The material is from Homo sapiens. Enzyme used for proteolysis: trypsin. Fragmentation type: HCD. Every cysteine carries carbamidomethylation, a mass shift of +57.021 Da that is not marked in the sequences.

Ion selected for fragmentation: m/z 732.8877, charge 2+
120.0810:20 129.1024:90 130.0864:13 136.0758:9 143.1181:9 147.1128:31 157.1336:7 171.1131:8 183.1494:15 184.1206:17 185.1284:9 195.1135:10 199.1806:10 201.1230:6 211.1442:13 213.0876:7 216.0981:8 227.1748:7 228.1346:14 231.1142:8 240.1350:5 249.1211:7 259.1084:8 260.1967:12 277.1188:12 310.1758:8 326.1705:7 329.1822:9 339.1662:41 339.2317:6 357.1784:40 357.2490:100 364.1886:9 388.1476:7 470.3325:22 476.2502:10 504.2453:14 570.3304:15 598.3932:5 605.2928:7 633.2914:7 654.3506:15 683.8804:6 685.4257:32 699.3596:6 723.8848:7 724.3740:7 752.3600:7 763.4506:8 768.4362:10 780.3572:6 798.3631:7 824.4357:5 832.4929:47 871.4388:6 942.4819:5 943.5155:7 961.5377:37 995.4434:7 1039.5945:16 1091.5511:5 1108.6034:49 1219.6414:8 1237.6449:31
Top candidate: (ac)-GKEFEFSQLPLK (confidence 0.99)
Precursor mass error: -3.5 ppm
Cleavages seen: 10 of 11
Species: Homo sapiens
Peak labels:
  147.1128 y1
  260.1967 y2
  357.2490 y3
  470.3325 y4
  598.3932 y5
  685.4257 y6
  832.4929 y7
  961.5377 y8
  1108.6034 y9
  1237.6449 y10
  228.1346 b2
  357.1784 b3
  504.2453 b4
  633.2914 b5
  780.3572 b6
  995.4434 b8
  129.1024 y1-H2O
  130.0864 y1-NH3
  1219.6414 y10-H2O
  339.1662 b3-H2O
  329.1822 a3
  476.2502 a4
  605.2928 a5
  752.3600 a6
  723.8848 precursor-H2O²⁺
  724.3740 precursor-NH3²⁺
  183.1494 LP-CO internal
  211.1442 LP internal
  216.0981 SQ internal
  249.1211 EF-CO internal
  259.1084 EF-H2O internal
  277.1188 EF internal
  120.0810 imm(F)